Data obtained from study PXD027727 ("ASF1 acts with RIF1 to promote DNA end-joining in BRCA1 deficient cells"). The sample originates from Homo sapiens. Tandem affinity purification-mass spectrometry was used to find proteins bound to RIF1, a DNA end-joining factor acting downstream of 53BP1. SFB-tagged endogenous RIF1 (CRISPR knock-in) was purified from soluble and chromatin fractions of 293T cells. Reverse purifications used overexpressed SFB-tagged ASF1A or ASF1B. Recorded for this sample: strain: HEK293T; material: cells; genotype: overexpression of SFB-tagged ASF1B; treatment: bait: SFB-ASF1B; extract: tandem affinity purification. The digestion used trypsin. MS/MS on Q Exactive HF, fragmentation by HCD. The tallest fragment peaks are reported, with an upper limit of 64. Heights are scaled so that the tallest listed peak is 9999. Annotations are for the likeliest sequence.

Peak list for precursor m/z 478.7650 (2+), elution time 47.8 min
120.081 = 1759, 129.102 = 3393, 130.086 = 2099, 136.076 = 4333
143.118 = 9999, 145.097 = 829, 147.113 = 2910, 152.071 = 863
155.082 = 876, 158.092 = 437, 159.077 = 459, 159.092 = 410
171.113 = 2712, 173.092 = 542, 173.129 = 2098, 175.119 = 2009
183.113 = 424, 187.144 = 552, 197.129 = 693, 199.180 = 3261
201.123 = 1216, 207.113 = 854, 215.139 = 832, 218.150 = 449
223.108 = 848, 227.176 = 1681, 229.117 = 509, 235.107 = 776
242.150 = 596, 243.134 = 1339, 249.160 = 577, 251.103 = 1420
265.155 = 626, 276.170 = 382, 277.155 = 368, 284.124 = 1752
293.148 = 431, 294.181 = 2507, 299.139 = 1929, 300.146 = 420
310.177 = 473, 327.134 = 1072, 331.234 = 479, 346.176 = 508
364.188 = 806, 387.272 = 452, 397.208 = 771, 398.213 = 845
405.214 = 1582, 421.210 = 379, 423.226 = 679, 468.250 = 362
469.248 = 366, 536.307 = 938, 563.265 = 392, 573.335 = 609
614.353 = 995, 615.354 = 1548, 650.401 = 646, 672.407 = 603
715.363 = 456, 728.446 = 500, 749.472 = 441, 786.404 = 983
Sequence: no peptide assigned
Measured neutral mass: 955.515 Da